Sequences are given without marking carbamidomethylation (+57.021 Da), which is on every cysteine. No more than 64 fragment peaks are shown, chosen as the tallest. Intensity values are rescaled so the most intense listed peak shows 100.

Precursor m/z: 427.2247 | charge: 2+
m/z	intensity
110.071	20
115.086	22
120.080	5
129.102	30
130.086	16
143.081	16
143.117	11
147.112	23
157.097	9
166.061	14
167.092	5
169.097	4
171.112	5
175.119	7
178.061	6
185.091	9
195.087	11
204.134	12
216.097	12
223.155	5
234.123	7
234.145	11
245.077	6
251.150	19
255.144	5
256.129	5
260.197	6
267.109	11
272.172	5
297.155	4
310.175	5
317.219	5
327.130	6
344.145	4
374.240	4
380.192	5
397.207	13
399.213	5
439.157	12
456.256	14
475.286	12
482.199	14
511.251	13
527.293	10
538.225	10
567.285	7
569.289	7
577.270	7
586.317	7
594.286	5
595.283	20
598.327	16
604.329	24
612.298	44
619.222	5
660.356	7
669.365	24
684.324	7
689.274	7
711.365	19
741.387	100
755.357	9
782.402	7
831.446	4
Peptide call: AAVTNYSK (0.99)
Mods: none
Formula: C37H60N10O13
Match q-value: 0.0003
Measured neutral mass: 852.435 Da
Peak annotations: y5 612.30; y1-H2O 129.10; y1 147.11; a2 115.09; y6 711.37; y1-NH3 130.09; b2 143.08; y3 397.21; y4 511.25; y2 234.15; y7 782.40; y4(2+) 256.13; y5-H2O 594.29
Likely co-fragmented peptide: IHETNLK, charge 2, m/z 427.74; its peaks: b2 251.15; y2 260.20; y3 374.24; b3 380.19; y4 475.29; b5 595.28; y5 604.33; y6 741.39

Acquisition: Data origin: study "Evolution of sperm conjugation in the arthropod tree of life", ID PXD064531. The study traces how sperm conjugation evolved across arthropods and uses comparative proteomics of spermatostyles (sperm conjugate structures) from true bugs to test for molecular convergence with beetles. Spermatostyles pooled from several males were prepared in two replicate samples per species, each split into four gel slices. The sample: organism: Cuerna striata; material: spermatostyles (pooled from several males); extract: SDS-PAGE gel slice, in-gel tryptic digest; fraction: gel slice 3. Enzymatic digestion was performed using trypsin. Measurements were performed with Orbitrap Fusion Lumos as the instrument.